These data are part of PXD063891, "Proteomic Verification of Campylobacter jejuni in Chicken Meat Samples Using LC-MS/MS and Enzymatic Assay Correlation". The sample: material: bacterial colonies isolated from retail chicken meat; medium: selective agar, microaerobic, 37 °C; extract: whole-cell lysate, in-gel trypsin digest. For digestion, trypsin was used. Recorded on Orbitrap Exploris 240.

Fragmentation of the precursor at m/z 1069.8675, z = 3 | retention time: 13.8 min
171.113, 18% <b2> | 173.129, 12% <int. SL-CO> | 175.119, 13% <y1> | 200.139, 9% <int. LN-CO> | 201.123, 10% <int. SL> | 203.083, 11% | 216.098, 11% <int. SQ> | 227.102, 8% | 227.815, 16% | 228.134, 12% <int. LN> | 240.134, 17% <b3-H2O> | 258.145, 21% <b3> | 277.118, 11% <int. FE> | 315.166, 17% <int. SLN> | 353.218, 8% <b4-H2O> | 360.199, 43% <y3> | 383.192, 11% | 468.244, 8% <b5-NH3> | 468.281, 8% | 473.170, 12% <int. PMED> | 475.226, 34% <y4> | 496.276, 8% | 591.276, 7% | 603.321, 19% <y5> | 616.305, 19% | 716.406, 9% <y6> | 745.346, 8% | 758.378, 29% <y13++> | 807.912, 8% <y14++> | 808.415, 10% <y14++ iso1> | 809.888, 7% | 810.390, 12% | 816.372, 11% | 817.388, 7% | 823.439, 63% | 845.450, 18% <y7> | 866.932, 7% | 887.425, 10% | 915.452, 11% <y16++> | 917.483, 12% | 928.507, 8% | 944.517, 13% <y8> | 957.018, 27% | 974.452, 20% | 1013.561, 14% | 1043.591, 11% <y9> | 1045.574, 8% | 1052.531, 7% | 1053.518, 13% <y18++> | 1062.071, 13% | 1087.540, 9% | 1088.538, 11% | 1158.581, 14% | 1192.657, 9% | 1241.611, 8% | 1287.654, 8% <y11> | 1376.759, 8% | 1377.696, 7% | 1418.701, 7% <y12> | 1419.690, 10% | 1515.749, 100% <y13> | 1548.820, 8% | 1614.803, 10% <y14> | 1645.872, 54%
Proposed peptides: {"AVSLNLEDFIFESQVPMEDVVEIKN[+0.9840]GQR": 0.98}
Molecular formula: C141H223N35O48S
Monoisotopic mass: 3206.5805 Da
Precursor error: +0.0 ppm
Explained intensity: 53%
Bonds covered: 16 of 27
Residues the ladder does not order: A1-V2, L4-I10, F11-E12, S13-Q14, E18-D19, G26-Q27